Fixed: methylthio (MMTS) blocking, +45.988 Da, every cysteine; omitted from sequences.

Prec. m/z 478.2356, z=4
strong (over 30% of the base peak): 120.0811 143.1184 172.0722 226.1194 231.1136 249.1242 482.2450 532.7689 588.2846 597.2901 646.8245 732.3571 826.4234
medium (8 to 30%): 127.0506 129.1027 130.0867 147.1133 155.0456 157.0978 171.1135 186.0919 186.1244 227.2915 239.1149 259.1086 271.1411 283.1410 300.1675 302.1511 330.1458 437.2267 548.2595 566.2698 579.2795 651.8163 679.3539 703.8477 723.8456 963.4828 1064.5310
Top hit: EFAVGNVETHFIEHH(+15.99)K
Match confidence: 0.85
Elemental formula: C86H124N24O26; Monoisotopic mass: 1908.9119 Da; Precursor error: +0.7 ppm; Matched intensity: 82%; Observed mass: 1908.913 Da
What each peak is: 120.0811 = F immonium, 143.1184 = AV-CO internal, 249.1242 = a2, 732.3571 = y12^2, 532.7689 = y8^2, 172.0722 = GN internal, 826.4234 = y6, 646.8245 = y10^2, 588.2846 = y9-H2O^2, 597.2901 = y9^2, 482.2450 = y7^2, 437.2267 = y3, 679.3539 = y5, 129.1027 = y1-H2O, 548.2595 = y4-H2O, 171.1135 = AV internal, 723.8456 = y12-NH3^2, 566.2698 = y4, 239.1149 = TH internal, 330.1458 = b3-H2O, 283.1410 = y2-NH3, 259.1086 = b2-H2O, 147.1133 = y1, 963.4828 = y7, 1064.5310 = y8, 300.1675 = y2, 271.1411 = VGN internal, 703.8477 = y11^2, 130.0867 = y1-NH3, 157.0978 = VG internal

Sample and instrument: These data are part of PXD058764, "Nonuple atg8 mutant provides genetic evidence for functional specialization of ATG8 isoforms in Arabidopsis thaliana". Sampled organism(s): Arabidopsis thaliana. Digested with trypsin. Peptides were fragmented with HCD and the spectra were recorded on Orbitrap Exploris 480.